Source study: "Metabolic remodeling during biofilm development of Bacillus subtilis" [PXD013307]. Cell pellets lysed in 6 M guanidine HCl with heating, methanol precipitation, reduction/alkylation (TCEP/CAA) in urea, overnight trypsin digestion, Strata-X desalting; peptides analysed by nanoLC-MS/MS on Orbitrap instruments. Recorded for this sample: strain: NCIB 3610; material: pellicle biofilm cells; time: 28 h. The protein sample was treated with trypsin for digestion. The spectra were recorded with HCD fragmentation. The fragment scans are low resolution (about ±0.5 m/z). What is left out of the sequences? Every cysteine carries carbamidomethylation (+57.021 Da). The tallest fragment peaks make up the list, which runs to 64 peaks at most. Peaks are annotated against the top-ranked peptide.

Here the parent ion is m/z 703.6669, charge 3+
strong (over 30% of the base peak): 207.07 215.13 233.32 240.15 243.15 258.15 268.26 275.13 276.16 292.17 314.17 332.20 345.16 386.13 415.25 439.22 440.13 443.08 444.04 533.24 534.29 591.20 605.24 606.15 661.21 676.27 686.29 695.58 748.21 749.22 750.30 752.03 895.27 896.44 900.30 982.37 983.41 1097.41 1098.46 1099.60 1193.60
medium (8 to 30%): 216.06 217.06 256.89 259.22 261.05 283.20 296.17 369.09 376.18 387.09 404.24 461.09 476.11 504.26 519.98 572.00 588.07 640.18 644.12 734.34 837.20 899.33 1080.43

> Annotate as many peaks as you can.
ion	m/z
a2	215.13
y6	748.21
y9	1097.41
b2	243.15
y4	533.24
y2	275.13
b3	314.17
y7	895.27
y8	982.37
y10++ or b5-H2O	606.15
y5	661.21
b7	899.33
b4	461.09
b6-H2O or y12-H2O++	734.34
y3	404.24
y5-NH3	644.12
y9-NH3	1080.43
b3-H2O	296.17

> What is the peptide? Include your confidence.
ELAFYQFLDSFSQEEQK [99%]

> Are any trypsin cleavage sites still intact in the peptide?
Missed sites: 0.

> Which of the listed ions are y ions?
y2, y3, y4, y5, y6, y7, y8 and y9.

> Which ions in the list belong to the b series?
b2, b3, b4 and b7.

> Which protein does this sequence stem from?
HTH-type transcriptional regulator PchR (pchR, P40762), residues 126 to 142.